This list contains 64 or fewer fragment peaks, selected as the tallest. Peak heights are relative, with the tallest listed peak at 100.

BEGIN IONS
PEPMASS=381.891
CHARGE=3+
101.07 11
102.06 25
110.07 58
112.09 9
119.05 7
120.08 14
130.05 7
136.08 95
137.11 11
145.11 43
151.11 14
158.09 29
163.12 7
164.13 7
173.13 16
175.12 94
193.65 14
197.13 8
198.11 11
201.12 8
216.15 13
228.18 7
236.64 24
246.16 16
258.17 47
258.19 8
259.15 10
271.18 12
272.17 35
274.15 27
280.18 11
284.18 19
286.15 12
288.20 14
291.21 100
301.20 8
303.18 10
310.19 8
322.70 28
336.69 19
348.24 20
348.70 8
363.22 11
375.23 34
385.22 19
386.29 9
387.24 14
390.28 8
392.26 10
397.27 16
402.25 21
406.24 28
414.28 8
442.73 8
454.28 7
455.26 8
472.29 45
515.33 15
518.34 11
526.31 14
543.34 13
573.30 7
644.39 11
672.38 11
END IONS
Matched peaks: 102.06 is Imm-E, 112.09 is Imm-R-NH3, 145.11 is cleaved tag, 151.11 is b1++, 158.09 is y1-NH3, 175.12 is y1, 271.18 is y2-NH3, 272.17 is b3++, 288.20 is y2, 336.69 is b4++, 375.23 is y3, 385.22 is b5++, 397.27 is b2-NH3, 454.28 is y4-H2O, 455.26 is y4-NH3, 472.29 is y4, 526.31 is b3-NH3, 543.34 is b3, 644.39 is a4, 672.38 is b4
Peptide candidates:
1. [iTRAQ4plex]-RLEEPSLR (0.99)
Monoisotopic mass: 1142.6530 Da
Cleavages seen: 6 of 7
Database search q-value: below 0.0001
From protein: Dynamin-1-like protein (Dnm1l, Q8K1M6)
Residues: 423-430
Organism: Mus musculus

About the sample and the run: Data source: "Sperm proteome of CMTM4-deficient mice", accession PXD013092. Species sampled: Mus musculus. Experimental condition: material: sperm; itraq mix: Cmtm4 knockout and wild type. Proteins were cut into peptides with trypsin. Recorded on Q Exactive.